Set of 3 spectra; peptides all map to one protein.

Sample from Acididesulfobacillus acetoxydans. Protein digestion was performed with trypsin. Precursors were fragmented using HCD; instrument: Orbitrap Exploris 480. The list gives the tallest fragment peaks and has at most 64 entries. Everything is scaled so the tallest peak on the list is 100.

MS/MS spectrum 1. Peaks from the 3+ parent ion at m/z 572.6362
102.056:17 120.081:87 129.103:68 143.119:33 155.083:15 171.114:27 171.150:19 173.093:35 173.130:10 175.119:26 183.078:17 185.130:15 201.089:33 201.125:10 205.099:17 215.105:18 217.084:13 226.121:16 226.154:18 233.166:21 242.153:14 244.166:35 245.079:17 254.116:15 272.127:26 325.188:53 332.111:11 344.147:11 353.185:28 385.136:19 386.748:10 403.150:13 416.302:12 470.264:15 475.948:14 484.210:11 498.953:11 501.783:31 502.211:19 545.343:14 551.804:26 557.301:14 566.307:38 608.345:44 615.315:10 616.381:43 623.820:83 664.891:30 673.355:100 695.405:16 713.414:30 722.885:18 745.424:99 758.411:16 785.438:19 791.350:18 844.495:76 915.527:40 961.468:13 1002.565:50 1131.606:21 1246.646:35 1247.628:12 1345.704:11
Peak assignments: 673.355 -> y12++, 745.424 -> y6+, 623.820 -> y11++, 844.495 -> y7+, 1002.565 -> y9+, 616.381 -> y5+, 915.527 -> y8+, 566.307 -> y10++, 1246.646 -> y11+, 173.093 -> a2+, 143.119 -> internal AV-CO, 201.089 -> b2+, 501.783 -> y9++, 353.185 -> b4-H2O+, 171.114 -> internal AV, 175.119 -> y1+, 272.127 -> b3+, 1131.606 -> y10+, 722.885 -> y13++, 215.105 -> internal VD, 245.079 -> internal DE, 183.078 -> b2-H2O+, 102.056 -> a1+, 758.411 -> y14++, 470.264 -> b5+, 254.116 -> b3-H2O+, 557.301 -> y10-H2O++, 545.343 -> y4+, 242.153 -> internal AAV, 403.150 -> internal DESA, 217.084 -> internal ES, 416.302 -> y3+, 332.111 -> internal DES, 344.147 -> internal VDE, 1345.704 -> y12+, 615.315 -> y11-NH3++
What it could be:
1) EAAVVDESAVEAELKR (confident)

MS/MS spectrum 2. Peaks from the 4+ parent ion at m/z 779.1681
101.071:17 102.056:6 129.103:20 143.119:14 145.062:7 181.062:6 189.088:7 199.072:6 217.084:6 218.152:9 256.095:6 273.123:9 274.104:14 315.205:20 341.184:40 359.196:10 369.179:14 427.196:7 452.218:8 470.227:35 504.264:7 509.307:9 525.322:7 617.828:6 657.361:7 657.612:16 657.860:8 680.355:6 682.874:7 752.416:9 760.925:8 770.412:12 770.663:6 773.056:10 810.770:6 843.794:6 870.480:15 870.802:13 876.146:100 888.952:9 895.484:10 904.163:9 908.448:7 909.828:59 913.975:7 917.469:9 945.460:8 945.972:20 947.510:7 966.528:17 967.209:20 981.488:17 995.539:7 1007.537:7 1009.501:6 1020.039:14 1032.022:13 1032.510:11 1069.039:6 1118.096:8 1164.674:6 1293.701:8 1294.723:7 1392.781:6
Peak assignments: 876.146 -> y23+++, 909.828 -> y24+++, 470.227 -> b5-H2O+, 129.103 -> y1-H2O+, 101.071 -> Imm-Q, 966.528 -> y26+++, 369.179 -> b4-H2O+, 274.104 -> b3+, 359.196 -> internal SGIT, 752.416 -> y13-NH3++, 509.307 -> y4+, 218.152 -> y2+, 1293.701 -> y11+, 760.925 -> y13++, 145.062 -> internal SG, 189.088 -> a2+, 525.322 -> y9++, 947.510 -> y25+++, 995.539 -> y27+++, 1164.674 -> y10+, 843.794 -> y22+++, 199.072 -> b2-H2O+, 810.770 -> y21+++, 256.095 -> b3-H2O+, 1392.781 -> y12+, 217.084 -> b2+, 102.056 -> a1+
What it could be:
1) ESGITPVDRPEVDVVQVEDGKELIYKAK (confident)

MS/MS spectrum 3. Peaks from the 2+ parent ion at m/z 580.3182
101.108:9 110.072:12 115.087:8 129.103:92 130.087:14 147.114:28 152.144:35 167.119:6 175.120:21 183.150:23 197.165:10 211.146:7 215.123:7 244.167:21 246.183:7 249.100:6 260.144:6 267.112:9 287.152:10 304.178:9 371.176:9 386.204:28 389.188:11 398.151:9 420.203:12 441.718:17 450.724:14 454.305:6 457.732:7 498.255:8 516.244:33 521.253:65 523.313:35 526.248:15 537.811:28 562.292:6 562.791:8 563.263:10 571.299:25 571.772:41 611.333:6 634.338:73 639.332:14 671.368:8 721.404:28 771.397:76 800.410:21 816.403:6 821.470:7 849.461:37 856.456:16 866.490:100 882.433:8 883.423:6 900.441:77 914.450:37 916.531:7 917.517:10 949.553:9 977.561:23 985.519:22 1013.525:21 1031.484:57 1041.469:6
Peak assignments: 129.103 -> y1-H2O+, 914.450 -> b8+, 147.114 -> y1+, 800.410 -> b7+, 1013.525 -> b9+, 856.456 -> y8+, 130.087 -> y1-NH3+, 287.152 -> b2-NH3+, 304.178 -> b2+, 101.108 -> Imm-K, 498.255 -> b9-H2O++, 671.368 -> b6+, 246.183 -> y2+, 457.732 -> b8++
What it could be:
1) FRPQAAENVK (confident)
Likely interfering peptide: KMEHLTMNR (2+), giving 175.120 -> y1+, 260.144 -> b2+, 389.188 -> b3+, 420.203 -> y3+, 521.253 -> y4+, 526.248 -> b4+, 634.338 -> y5+, 639.332 -> b5+, 771.397 -> y6+, 900.441 -> y7+, 1031.484 -> y8+

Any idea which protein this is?
Trigger factor (tig, A0A8S0Y1G2).

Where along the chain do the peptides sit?
ESGITPVDRPEVDVVQVEDGKELIYKAK (82-109), EAAVVDESAVEAELKR (129-144), FRPQAAENVK (348-357).

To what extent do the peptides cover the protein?
Of the 427 residues in the protein, the peptides cover 54, or 13%.